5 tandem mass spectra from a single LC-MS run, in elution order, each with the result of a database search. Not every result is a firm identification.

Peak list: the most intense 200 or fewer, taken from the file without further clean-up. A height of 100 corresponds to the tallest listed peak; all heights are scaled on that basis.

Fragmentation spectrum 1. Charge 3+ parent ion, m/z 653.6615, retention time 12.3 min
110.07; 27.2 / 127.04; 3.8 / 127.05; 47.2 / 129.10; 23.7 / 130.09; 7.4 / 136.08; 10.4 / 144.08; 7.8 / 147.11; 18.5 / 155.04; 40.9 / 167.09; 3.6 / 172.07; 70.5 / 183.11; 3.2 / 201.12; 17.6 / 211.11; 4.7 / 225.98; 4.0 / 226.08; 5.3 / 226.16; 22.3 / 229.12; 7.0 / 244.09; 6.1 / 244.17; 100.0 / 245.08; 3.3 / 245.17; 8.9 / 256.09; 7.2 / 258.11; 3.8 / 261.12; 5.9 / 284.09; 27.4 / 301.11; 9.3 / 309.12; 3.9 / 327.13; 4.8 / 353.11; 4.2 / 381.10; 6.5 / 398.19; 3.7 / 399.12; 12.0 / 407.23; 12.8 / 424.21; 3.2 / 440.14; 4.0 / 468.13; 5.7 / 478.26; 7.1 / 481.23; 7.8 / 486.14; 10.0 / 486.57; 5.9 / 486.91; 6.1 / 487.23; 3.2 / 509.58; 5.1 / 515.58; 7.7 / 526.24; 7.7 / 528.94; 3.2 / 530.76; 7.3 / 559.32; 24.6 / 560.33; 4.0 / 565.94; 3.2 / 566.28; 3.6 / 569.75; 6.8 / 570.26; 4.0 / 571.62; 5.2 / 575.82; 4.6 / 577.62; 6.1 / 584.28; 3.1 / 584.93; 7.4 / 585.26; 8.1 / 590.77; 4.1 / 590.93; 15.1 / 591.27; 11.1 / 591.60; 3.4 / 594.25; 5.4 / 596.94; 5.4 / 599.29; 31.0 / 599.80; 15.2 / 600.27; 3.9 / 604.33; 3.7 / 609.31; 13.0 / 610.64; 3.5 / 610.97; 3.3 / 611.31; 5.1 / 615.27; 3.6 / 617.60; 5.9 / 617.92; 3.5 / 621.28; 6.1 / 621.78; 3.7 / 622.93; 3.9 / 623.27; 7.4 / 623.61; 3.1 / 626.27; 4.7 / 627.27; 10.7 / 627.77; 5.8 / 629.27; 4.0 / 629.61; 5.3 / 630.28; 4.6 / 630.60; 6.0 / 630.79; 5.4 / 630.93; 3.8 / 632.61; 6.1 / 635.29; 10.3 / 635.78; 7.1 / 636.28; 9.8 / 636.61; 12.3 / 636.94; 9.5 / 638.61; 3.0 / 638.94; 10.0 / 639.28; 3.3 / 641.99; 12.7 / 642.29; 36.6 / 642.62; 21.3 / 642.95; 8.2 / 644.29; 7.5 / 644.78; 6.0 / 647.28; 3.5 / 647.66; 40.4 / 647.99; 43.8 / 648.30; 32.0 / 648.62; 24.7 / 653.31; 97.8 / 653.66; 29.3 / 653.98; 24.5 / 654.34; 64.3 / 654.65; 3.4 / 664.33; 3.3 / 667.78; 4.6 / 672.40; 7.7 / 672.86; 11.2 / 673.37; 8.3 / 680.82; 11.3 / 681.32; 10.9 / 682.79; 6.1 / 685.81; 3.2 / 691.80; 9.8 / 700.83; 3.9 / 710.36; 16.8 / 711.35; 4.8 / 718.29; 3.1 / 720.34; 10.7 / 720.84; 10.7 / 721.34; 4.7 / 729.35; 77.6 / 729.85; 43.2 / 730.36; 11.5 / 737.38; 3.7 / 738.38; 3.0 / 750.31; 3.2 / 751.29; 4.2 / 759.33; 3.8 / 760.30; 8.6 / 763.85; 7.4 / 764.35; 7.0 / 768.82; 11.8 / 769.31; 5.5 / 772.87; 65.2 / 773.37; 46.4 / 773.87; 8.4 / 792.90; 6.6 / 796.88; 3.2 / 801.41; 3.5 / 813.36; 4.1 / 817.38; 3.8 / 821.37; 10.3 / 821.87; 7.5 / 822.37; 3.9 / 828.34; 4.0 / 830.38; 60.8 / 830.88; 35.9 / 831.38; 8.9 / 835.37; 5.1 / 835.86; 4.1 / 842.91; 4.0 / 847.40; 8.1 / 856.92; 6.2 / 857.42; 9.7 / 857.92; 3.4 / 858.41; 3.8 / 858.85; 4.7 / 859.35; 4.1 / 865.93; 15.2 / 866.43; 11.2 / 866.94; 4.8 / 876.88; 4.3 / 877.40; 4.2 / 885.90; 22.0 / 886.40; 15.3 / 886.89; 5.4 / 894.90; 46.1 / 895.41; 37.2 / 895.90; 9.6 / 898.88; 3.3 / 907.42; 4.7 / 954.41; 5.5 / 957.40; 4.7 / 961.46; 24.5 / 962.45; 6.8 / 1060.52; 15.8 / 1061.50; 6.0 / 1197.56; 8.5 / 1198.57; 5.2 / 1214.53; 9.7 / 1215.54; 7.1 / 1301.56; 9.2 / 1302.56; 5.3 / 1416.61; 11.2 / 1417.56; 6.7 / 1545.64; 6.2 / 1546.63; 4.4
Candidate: EVEQEHGLGNH[+57.0215]IGLGGQK
Match confidence: doubtful, 20%
Also possible: EVEQEH[+57.0215]GLGNHIGLGGQK (doubtful, 20%); another sequence or form (tentative, 60%)
The doubt is over which residue is modified.
Fragment ions (top candidate):
- Imm-H, 110.07
- y1-H2O, 129.10
- y1-NH3, 130.09
- y1, 147.11
- a2, 201.12
- b2-H2O, 211.11
- b2, 229.12
- b9-H2O++, 481.23
- y6, 559.32
- y6 isotope, 560.33
- y11++, 575.82
- y16+++, 577.62
- y12++, 604.33
- y17+++, 610.64
- b11-H2O++, 635.29
- b11++, 644.29
- b11++ isotope, 644.78
- prec-H2O+++, 647.66
- prec-H2O+++ isotope, 647.99
- prec+++, 653.66
- prec+++ isotope, 653.98
- y7, 672.40
- y13++, 672.86
- b12++, 700.83
- b13-H2O++, 720.34
- b13-H2O++ isotope, 720.84
- b13-H2O++ 2nd isotope, 721.34
- y14++, 737.38
- y15-NH3++, 792.90
- y15++, 801.41
- b16++, 842.91
- y16-H2O++, 856.92
- y16-NH3++, 857.42
- y16-NH3++ isotope, 857.92
- y16++, 865.93
- y16++ isotope, 866.43

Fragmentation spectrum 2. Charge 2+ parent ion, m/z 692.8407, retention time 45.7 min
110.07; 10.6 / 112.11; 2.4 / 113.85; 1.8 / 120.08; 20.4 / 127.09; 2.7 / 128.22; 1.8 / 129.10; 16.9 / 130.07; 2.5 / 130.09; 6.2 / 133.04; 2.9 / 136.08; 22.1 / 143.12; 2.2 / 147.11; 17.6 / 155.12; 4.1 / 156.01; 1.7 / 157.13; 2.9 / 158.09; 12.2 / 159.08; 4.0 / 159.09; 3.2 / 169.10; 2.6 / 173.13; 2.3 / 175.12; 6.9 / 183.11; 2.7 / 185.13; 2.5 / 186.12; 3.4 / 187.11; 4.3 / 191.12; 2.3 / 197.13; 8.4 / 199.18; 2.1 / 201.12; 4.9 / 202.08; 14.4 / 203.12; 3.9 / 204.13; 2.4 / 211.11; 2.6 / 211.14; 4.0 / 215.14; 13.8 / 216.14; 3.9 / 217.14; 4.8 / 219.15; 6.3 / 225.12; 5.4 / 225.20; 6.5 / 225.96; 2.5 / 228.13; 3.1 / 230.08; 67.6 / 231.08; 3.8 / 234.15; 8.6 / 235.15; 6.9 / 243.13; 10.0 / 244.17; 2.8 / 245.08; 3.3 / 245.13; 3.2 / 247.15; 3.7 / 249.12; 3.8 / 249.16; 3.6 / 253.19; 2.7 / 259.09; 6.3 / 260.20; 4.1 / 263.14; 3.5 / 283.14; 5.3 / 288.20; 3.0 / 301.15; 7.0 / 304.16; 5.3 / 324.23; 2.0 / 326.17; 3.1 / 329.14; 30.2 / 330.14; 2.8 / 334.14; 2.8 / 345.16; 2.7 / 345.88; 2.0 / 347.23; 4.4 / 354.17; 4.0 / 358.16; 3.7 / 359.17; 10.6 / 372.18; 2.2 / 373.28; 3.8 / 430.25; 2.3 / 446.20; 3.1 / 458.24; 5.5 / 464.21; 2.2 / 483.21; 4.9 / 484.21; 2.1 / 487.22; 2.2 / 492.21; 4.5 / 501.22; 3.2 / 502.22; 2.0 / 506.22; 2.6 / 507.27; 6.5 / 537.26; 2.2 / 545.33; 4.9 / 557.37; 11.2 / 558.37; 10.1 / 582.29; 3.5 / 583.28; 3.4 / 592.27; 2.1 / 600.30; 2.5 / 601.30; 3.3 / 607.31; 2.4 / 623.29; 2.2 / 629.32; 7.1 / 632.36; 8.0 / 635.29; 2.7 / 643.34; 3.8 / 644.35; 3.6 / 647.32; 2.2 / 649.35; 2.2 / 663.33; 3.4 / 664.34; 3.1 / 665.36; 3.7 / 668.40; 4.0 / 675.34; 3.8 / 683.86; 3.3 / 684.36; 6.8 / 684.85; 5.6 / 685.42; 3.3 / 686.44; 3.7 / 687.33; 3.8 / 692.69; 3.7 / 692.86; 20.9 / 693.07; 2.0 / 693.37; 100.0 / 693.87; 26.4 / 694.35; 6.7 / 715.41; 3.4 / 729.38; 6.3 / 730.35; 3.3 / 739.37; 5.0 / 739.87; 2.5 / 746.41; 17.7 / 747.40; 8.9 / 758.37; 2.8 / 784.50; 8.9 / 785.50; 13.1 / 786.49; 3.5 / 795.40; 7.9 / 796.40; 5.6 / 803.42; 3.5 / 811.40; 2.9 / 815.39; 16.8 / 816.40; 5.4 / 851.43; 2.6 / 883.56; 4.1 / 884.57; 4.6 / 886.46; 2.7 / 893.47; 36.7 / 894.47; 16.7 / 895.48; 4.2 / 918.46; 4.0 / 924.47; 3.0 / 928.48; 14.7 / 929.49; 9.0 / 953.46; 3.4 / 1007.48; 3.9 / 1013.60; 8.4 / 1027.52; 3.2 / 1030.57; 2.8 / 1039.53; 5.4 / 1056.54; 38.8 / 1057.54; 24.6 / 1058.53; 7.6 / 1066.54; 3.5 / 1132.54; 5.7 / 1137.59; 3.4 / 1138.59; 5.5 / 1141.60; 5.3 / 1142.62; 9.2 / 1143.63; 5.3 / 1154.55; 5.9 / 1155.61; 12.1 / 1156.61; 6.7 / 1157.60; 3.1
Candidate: [+57.0215]-GDVYFNSGDLLK
Match confidence: leaning, 70%
Also possible: another sequence or form (doubtful, 30%)
Fragment ions:
- Imm-F, 120.08
- y1-H2O, 129.10
- y1-NH3, 130.09
- Imm-Y, 136.08
- y1, 147.11
- a2, 202.08
- b2, 230.08
- b2 isotope, 231.08
- internal-VY-CO, 235.15
- y2, 260.20
- internal-VY, 263.14
- a3, 301.15
- b3, 329.14
- y3, 373.28
- a4, 464.21
- b4, 492.21
- y5, 545.33
- y6, 632.36
- y7-NH3, 729.38
- y7, 746.41
- y8, 893.47
- y8 isotope, 894.47
- y8 2nd isotope, 895.48
- y9, 1056.54
- y9 isotope, 1057.54
- y10-H2O, 1137.59
- y10, 1155.61
- y10 isotope, 1156.61

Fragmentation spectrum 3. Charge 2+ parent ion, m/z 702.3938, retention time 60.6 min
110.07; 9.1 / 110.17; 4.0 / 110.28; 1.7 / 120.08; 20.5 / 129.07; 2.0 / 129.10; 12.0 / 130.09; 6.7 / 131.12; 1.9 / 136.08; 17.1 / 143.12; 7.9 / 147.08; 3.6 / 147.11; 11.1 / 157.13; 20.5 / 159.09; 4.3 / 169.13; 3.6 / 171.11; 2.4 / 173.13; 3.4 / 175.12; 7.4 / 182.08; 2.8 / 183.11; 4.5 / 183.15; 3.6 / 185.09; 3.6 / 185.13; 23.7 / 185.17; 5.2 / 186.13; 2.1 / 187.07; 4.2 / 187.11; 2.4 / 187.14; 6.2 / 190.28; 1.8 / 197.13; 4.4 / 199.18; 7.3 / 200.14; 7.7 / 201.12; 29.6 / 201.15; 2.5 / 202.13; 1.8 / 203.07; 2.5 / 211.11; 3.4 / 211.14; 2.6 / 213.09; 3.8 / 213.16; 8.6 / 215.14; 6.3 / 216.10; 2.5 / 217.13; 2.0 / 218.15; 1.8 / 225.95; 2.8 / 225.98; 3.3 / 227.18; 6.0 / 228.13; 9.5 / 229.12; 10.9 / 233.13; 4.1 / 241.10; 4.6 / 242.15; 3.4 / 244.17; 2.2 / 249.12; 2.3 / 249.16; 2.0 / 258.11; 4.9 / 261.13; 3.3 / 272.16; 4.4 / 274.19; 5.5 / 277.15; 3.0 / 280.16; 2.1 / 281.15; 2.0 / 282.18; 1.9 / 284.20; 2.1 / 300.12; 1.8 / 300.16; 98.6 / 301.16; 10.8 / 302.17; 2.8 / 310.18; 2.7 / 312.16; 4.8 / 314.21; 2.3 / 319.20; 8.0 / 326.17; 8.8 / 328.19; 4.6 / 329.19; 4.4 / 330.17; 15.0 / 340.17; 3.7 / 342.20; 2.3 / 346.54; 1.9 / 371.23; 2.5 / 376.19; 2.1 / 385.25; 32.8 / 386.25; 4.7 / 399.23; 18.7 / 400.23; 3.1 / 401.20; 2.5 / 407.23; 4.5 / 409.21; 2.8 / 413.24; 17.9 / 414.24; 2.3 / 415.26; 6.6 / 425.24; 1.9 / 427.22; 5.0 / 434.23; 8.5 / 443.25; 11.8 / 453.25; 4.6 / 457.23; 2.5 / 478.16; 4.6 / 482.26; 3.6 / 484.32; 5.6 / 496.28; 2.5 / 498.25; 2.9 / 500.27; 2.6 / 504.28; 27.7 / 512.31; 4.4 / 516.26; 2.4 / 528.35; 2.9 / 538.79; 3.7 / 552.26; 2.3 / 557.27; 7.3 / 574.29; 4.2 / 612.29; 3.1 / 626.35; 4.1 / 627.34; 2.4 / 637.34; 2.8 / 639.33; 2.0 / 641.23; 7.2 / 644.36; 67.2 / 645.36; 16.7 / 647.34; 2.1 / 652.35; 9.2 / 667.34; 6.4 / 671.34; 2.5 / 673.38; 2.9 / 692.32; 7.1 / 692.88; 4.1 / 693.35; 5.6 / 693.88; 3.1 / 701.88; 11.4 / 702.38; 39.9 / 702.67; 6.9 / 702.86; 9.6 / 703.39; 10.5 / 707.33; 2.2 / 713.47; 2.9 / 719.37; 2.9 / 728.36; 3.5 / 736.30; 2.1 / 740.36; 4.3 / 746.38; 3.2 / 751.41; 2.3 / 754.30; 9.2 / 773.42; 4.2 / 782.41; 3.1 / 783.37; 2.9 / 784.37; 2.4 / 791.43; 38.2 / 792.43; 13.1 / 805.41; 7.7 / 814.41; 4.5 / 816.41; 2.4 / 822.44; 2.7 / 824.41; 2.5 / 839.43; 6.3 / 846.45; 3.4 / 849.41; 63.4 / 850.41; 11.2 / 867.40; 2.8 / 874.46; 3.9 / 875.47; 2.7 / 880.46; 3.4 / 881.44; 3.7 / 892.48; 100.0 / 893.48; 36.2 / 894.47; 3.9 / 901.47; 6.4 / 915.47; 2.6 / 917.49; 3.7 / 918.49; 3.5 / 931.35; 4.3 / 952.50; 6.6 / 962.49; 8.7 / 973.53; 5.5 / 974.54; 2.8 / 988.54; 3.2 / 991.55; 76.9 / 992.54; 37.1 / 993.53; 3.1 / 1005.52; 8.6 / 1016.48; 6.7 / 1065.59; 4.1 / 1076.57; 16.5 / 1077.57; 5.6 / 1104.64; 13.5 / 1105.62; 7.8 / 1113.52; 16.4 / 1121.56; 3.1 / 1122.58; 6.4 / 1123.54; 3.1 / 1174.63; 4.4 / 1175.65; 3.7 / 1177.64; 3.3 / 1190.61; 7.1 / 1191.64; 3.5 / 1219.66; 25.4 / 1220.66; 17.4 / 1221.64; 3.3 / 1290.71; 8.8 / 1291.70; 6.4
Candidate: IADIVTFPLDTAK
Match confidence: confident, 99%
Fragment ions:
- Imm-F, 120.08
- y1-H2O, 129.10
- y1-NH3, 130.09
- y1, 147.11
- a2, 157.13
- internal-PL-CO, 183.15
- b2, 185.13
- internal-IV-CO, 185.17
- internal-AD, 187.07
- y2-H2O, 200.14
- y2-NH3, 201.12
- y2-H2O isotope, 201.15
- y2-NH3 isotope, 202.13
- internal-PL, 211.14
- internal-IV, 213.16
- y2, 218.15
- internal-DI, 229.12
- internal-TF, 249.12
- a3, 272.16
- b3, 300.16
- b3 isotope, 301.16
- y3-NH3, 302.17
- internal-LDT-H2O, 312.16
- internal-IVT, 314.21
- y3, 319.20
- internal-PLD, 326.17
- internal-DIV, 328.19
- internal-LDT, 330.17
- a4, 385.25
- a4 isotope, 386.25
- internal-ADIV, 399.23
- internal-ADIV isotope, 400.23
- b4, 413.24
- b4 isotope, 414.24
- internal-PLDT, 427.22
- y4, 434.23
- a5, 484.32
- y9++, 496.28
- internal-PLDTA, 498.25
- b5, 512.31
- y6-H2O, 626.35
- y6-NH3, 627.34
- y12-NH3++, 637.34
- y6, 644.36
- y6 isotope, 645.36
- y7-H2O, 773.42
- y7, 791.43
- y8-H2O, 874.46
- y8-H2O isotope, 875.47
- y8, 892.48
- y8 isotope, 893.48
- y9-H2O, 973.53
- y9-H2O isotope, 974.54
- y9, 991.55
- y9 isotope, 992.54
- y10, 1104.64
- y11, 1219.66
- y11 isotope, 1220.66
- y12, 1290.71
- y12 isotope, 1291.70

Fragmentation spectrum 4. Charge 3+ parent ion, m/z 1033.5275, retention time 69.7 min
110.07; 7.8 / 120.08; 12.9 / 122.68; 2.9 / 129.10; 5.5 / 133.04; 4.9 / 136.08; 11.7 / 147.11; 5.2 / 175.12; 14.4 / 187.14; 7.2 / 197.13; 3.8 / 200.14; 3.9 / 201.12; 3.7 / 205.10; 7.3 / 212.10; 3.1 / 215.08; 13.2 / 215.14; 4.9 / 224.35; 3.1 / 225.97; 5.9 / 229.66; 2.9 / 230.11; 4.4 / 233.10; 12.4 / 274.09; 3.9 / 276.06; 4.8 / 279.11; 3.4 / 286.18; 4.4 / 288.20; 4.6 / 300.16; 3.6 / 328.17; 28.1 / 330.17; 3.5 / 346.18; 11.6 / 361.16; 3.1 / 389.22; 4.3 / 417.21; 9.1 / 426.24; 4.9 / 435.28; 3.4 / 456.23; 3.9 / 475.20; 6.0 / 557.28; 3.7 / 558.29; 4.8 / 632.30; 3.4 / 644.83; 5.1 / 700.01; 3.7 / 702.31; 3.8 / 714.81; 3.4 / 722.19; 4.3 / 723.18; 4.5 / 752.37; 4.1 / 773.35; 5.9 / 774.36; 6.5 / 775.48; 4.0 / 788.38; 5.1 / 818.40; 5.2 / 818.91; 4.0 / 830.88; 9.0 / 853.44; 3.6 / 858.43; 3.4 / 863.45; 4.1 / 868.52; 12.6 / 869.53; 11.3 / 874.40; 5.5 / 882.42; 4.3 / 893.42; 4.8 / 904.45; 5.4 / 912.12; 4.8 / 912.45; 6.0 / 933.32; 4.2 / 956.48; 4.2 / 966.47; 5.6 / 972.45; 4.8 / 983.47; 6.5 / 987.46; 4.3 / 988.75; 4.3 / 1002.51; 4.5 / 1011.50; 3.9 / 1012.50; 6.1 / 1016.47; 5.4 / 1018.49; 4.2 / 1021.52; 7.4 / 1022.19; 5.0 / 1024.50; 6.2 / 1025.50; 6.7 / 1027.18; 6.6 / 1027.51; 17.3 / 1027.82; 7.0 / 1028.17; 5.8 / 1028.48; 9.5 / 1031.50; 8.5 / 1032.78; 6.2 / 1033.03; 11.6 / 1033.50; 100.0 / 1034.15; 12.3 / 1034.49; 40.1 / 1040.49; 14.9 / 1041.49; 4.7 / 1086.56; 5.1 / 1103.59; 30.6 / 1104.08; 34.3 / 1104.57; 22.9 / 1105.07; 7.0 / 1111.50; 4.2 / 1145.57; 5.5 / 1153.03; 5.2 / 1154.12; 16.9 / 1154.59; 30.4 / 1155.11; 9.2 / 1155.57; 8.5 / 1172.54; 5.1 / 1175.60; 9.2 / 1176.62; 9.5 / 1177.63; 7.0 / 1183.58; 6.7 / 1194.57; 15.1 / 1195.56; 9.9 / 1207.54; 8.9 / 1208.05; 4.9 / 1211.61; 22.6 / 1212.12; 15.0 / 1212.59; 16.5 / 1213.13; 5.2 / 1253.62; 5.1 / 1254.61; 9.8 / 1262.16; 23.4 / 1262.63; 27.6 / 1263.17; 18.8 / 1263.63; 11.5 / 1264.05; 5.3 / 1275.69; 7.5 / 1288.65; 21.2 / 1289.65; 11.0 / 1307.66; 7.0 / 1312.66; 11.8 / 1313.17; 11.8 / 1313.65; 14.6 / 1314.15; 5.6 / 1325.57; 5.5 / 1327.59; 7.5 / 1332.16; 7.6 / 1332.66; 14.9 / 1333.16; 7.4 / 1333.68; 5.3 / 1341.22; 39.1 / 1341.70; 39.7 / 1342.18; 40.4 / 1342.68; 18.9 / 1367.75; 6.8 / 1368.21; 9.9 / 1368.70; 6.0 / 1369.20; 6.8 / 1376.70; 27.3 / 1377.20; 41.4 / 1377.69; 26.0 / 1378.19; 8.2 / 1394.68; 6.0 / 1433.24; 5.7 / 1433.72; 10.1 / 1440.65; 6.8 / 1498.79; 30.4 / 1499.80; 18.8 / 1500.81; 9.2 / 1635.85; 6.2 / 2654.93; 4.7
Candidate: MTIAGTTDTPTSITAHPIPGEDDINFILR with an M+1 precursor
Match confidence: fairly confident, 90%
Fragment ions:
- Imm-H, 110.07
- Imm-F, 120.08
- y1, 175.12
- internal-TI-CO, 187.14
- internal-TI-H2O, 197.13
- internal-SI, 201.12
- a2, 205.10
- internal-AGT-H2O, 212.10
- b2-H2O, 215.08
- internal-TI, 215.14
- internal-AGT, 230.11
- b2, 233.10
- internal-TIA, 286.18
- y2, 288.20
- b3-H2O, 328.17
- b3, 346.18
- b4, 417.21
- b5-H2O, 456.23
- b6-H2O, 557.28
- b6-H2O isotope, 558.29
- y11++, 644.83
- b8-H2O, 773.35
- y6, 775.48
- b9-H2O, 874.40
- prec-H2O+++, 1027.18
- prec-NH3+++, 1027.51
- y20++, 1103.59
- y20++ isotope, 1104.08
- y21-NH3++, 1145.57
- b23-H2O++, 1153.03
- y21++, 1154.12
- y22++, 1211.61
- y23-NH3++, 1253.62
- y23++, 1262.16
- y11, 1288.65
- y11 isotope, 1289.65
- y24++, 1312.66
- y24++ isotope, 1313.17
- y25-H2O++, 1332.16
- y25-NH3++, 1332.66
- y25-NH3++ isotope, 1333.16
- y26-NH3++, 1368.21
- y26-NH3++ isotope, 1368.70
- y26-NH3++ 2nd isotope, 1369.20
- y26++, 1376.70
- y26++ isotope, 1377.20
- y26++ 2nd isotope, 1377.69
- y26++ 3rd isotope, 1378.19
- y27++, 1433.24
- y13, 1498.79
- y13 isotope, 1499.80
- y13 2nd isotope, 1500.81
- y14, 1635.85

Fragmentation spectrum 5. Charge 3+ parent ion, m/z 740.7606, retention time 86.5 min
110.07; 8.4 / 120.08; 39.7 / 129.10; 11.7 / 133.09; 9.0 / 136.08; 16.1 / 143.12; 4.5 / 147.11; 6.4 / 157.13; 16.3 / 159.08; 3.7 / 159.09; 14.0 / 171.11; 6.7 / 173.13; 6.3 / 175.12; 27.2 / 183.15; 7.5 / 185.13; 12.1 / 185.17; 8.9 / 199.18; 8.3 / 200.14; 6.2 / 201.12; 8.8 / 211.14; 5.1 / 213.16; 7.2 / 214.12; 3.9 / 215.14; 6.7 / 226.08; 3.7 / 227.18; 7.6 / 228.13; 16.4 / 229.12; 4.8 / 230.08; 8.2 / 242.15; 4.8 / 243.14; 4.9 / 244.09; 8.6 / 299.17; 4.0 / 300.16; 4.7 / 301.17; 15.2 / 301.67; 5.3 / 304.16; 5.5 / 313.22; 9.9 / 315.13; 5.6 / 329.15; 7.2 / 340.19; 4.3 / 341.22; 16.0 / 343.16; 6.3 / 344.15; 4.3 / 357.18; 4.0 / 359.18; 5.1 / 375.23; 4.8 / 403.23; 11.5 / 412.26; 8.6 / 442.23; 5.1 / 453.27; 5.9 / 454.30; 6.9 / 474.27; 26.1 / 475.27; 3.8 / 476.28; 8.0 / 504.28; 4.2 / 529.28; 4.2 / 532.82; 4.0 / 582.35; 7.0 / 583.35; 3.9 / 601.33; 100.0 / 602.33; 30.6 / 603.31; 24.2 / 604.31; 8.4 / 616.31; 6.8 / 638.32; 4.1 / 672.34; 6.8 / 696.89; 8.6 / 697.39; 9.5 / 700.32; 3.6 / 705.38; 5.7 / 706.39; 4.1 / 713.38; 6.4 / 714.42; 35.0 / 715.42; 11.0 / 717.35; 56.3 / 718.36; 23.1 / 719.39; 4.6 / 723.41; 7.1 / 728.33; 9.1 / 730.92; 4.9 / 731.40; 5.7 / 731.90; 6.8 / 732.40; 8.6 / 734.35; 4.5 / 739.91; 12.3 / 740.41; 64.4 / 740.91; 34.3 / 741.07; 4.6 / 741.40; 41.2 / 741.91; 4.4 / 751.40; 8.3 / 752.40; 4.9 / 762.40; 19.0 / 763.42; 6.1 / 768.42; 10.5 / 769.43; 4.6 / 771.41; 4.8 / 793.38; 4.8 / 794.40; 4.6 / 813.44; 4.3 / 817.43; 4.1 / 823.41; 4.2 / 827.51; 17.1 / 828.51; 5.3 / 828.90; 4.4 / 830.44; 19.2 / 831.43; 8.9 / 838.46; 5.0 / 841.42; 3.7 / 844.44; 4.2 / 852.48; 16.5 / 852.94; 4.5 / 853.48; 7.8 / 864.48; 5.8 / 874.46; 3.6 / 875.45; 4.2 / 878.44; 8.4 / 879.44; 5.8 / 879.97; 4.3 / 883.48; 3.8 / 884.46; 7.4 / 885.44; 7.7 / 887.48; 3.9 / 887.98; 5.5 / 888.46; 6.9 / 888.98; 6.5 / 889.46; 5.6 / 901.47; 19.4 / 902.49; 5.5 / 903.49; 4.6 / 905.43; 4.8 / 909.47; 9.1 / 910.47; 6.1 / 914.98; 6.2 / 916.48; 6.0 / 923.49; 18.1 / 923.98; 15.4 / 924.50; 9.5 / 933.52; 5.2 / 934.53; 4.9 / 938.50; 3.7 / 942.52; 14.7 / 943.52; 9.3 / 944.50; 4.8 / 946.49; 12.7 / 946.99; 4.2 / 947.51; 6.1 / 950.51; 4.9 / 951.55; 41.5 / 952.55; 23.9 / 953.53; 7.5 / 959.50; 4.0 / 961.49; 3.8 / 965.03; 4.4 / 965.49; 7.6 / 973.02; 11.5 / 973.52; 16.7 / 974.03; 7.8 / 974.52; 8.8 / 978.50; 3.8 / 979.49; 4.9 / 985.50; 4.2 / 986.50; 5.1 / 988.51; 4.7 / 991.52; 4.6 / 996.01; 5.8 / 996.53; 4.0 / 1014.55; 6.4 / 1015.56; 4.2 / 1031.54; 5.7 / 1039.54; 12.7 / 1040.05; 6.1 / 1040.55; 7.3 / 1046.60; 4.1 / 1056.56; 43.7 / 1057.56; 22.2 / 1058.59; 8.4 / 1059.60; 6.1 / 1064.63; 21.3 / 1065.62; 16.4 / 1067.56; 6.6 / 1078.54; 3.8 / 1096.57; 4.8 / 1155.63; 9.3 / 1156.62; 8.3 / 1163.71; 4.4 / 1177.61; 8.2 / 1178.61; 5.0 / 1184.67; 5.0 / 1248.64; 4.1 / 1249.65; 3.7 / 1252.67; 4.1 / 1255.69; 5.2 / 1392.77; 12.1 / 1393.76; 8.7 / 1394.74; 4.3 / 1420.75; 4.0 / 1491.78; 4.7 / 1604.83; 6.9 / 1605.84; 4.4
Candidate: LPELLTAGGVLVNDLLPELSR with an M+1 precursor
Match confidence: confident, 99%
Fragment ions:
- y1, 175.12
- a2, 183.15
- b2, 211.14
- internal-GGV, 214.12
- y5++, 301.17
- y5++ isotope, 301.67
- internal-VND, 329.15
- b3, 340.19
- internal-NDL, 343.16
- y3, 375.23
- internal-LVND, 442.23
- b4, 453.27
- y4, 504.28
- y5, 601.33
- y5 isotope, 602.33
- y6-NH3, 697.39
- y6, 714.42
- y6 isotope, 715.42
- y15-NH3++, 768.42
- b9, 852.48
- b9 isotope, 853.48
- y8, 942.52
- b10, 951.55
- b10 isotope, 952.55
- y9-NH3, 1039.54
- y9-NH3 isotope, 1040.55
- y9, 1056.56
- y9 isotope, 1057.56
- b11, 1064.63
- y10, 1155.63
- y10 isotope, 1156.62
- b12, 1163.71
- b14, 1392.77

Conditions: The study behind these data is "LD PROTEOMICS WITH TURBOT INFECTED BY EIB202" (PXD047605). The sample was obtained from Scophthalmus maximus. Conditions of this sample: material: liver lipid droplets; time: 48 hours post-injection; treatment: PBS injection (control). The digest was prepared with trypsin. Instrument: Q Exactive HF (fragmentation by HCD).